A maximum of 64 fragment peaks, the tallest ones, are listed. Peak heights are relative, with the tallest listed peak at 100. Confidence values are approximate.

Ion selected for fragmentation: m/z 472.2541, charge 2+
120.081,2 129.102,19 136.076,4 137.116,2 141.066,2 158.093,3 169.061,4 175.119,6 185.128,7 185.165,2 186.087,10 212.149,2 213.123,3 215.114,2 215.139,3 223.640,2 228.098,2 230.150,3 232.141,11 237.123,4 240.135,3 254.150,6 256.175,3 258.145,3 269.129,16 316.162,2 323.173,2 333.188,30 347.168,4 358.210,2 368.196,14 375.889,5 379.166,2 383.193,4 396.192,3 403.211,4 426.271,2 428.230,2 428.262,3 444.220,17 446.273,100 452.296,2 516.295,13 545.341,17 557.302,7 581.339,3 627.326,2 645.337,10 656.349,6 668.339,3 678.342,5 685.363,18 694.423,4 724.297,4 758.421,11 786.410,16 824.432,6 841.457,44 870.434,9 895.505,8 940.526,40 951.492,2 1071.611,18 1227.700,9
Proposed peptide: ANLEIM[+15.9949]TK[+8.0142] (85%)
Calculated mass: 942.4936 Da
Precursor error: +0.1 ppm
Bonds covered: 5 of 7
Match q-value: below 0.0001
Source protein: HLA class II histocompatibility antigen, DR alpha chain (HLA-DRA, P01903)
Residues: 93-100
Observed mass: 942.494 Da
Residues the ladder does not order: A1-N2, T7-K8
Fragment assignments:
120.081,2[unassigned] 129.102,19[unassigned] 136.076,4[unassigned] 137.116,2[y1-H2O] 141.066,2[unassigned] 158.093,3[a2] 169.061,4[b2-NH3] 175.119,6[unassigned] 185.128,7[unassigned] 185.165,2[unassigned] 186.087,10[b2] 212.149,2[unassigned] 213.123,3[unassigned] 215.114,2[unassigned] 215.139,3[unassigned] 223.640,2[unassigned] 228.098,2[unassigned] 230.150,3[unassigned] 232.141,11[unassigned] 237.123,4[unassigned] 240.135,3[unassigned] 254.150,6[unassigned] 256.175,3[y2] 258.145,3[unassigned] 269.129,16[unassigned] 316.162,2[unassigned] 323.173,2[y5²⁺] 333.188,30[unassigned] 347.168,4[unassigned] 358.210,2[unassigned] 368.196,14[unassigned] 375.889,5[unassigned] 379.166,2[unassigned] 383.193,4[unassigned] 396.192,3[unassigned] 403.211,4[y3] 426.271,2[unassigned] 428.230,2[unassigned] 428.262,3[unassigned] 444.220,17[unassigned] 446.273,100[unassigned] 452.296,2[y4-CH4SO] 516.295,13[y4] 545.341,17[unassigned] 557.302,7[unassigned] 581.339,3[y5-CH4SO] 627.326,2[y5-H2O] 645.337,10[y5] 656.349,6[unassigned] 668.339,3[unassigned] 678.342,5[unassigned] 685.363,18[unassigned] 694.423,4[y6-CH4SO] 724.297,4[unassigned] 758.421,11[y6] 786.410,16[unassigned] 824.432,6[unassigned] 841.457,44[unassigned] 870.434,9[unassigned] 895.505,8[unassigned] 940.526,40[unassigned] 951.492,2[unassigned] 1071.611,18[unassigned] 1227.700,9[unassigned]

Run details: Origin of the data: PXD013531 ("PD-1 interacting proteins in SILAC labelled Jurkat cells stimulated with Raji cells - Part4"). Biological source: Homo sapiens. Conditions of this sample: strain: Jurkat T cells with heavy-labelled Raji B cells; material: PD-1-OST affinity-purified complexes from cell lysate; extract: Strep-Tactin affinity purification. The enzyme used for digestion was trypsin. Recorded on Orbitrap Fusion Lumos. Peaks come from MaxQuant's processed lists, in which most multiply charged fragments are given as 1+.